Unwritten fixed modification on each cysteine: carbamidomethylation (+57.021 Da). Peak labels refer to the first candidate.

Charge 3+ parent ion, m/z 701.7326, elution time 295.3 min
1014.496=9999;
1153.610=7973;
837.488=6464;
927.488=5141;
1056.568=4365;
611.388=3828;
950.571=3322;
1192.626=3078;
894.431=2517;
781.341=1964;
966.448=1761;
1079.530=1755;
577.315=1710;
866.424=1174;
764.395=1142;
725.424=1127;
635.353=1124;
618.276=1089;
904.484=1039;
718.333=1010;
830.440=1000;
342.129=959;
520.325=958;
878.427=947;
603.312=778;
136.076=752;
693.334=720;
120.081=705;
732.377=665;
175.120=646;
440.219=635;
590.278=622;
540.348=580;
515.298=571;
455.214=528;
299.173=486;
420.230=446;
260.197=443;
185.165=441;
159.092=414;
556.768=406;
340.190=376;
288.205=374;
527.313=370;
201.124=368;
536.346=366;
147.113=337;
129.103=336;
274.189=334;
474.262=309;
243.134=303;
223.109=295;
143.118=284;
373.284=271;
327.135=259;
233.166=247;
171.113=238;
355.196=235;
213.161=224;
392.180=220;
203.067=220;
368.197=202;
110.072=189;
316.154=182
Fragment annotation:
ion	m/z
y1 +K	147.113
y2 +I	260.197
y3 +L	373.284
y4 +Y	536.346
y8	1056.568
y9 +P	1153.610
y9^2	577.315
b5	540.348
b6 +A	611.388
b8 +PE	837.488
b9 +L	950.571
y1-H2O	129.103
y14-NH3^2	830.440
int(LQG)	299.173
int(PEL)	340.190
int(PED)	342.129
int(DLY)	392.180
int(LYY)	440.219
int(LPED)	455.214
int(PEDLY)	618.276
int(PEDLYY)	781.341
Y immonium	136.076
Peptide: KLQGLAPELPEDLYYLIK
Estimated confidence: 0.99
Molecular formula: C100H159N21O28
Calculated monoisotopic mass: 2102.1663 Da
Explained intensity: 46%
Bonds covered: 9 of 17
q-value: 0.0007
Specificity: one end was not made by the enzyme
Residues the ladder does not order: K1-L5, P7-E8, E11-Y14

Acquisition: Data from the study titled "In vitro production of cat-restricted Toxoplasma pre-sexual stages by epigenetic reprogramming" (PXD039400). The study covers Homo sapiens and Toxoplasma gondii RH. Recorded for this sample: strain: RH AP2XII-1 mAID / AP2XI-2 mAID; material: infected human foreskin fibroblast cells; genotype: AP2XII-1 and AP2XI-2 conditional double knockdown (auxin-inducible degron); treatment: indole-3-acetic acid (AP2 depletion); time: 48 h; medium: DMEM with 10% fetal bovine serum. Protease: trypsin. Data acquired on Q Exactive HF.